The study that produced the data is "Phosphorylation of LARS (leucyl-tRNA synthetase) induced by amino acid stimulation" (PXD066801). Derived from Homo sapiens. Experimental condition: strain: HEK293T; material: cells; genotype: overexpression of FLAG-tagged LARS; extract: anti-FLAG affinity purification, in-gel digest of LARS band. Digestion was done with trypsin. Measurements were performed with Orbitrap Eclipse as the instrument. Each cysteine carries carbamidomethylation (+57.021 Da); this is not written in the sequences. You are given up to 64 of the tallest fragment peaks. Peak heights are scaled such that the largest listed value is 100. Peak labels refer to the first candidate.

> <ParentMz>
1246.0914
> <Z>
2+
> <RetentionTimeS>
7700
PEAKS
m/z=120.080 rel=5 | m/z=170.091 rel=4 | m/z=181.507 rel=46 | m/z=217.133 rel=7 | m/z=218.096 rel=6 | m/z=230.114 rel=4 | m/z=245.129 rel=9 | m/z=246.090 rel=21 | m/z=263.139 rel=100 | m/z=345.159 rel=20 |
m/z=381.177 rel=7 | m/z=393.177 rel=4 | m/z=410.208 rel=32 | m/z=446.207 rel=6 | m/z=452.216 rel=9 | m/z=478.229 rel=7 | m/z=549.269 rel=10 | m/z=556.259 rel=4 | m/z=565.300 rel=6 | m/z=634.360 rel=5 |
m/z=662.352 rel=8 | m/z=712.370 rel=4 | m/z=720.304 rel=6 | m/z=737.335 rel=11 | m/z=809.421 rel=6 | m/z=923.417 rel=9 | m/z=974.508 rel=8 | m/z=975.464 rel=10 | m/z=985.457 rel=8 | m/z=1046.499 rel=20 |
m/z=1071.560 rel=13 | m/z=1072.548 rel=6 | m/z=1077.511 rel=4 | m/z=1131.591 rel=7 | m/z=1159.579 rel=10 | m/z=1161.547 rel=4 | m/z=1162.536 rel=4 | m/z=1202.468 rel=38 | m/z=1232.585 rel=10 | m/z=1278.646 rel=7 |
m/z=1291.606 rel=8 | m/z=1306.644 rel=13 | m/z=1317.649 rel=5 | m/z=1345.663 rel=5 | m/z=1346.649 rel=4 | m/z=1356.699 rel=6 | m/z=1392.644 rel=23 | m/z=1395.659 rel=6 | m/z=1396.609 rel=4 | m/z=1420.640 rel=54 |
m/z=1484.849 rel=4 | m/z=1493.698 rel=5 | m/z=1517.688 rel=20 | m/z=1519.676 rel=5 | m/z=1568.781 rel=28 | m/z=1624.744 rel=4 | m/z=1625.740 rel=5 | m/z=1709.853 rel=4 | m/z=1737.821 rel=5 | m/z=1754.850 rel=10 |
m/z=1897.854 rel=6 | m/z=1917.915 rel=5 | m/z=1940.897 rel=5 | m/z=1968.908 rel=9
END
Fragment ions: y2 at 263.14; y3 at 410.21; y9 at 974.51; y10 at 1071.56; y12 at 1356.70; y14 at 1568.78; y15 at 1754.85; y16 at 1917.92; b2 at 246.09; b3 at 345.16; b4 at 446.21; b6 at 737.34; b7 at 923.42; b10 at 1291.61; b11 at 1420.64; b12 at 1517.69; b16 at 1897.85; b17 at 1968.91; y2-H2O at 245.13; y15-NH3 at 1737.82; b5-H2O at 556.26; b6-NH3 at 720.30; a2 at 218.10; a11 at 1392.64; a17 at 1940.90; internal-TQ at 230.11; internal-PPGE at 381.18; internal-TQY at 393.18; internal-PPGEA at 452.22; internal-PPPGE at 478.23; internal-PPPGEA at 549.27; internal-PPGEAI at 565.30; imm. F at 120.08
What it could be:
#1 NMVTQYWPDREPPPGEAIFPF, 99%
Modified residues: none; Chemical formula: C117H163N27O32S; Protein match: Importin-8 (IPO8, O15397); Organism: Homo sapiens; Measured neutral mass: 2490.168 Da; Stretches of unproven order: N1-M2, P8-D9, P13-E16, P20-F21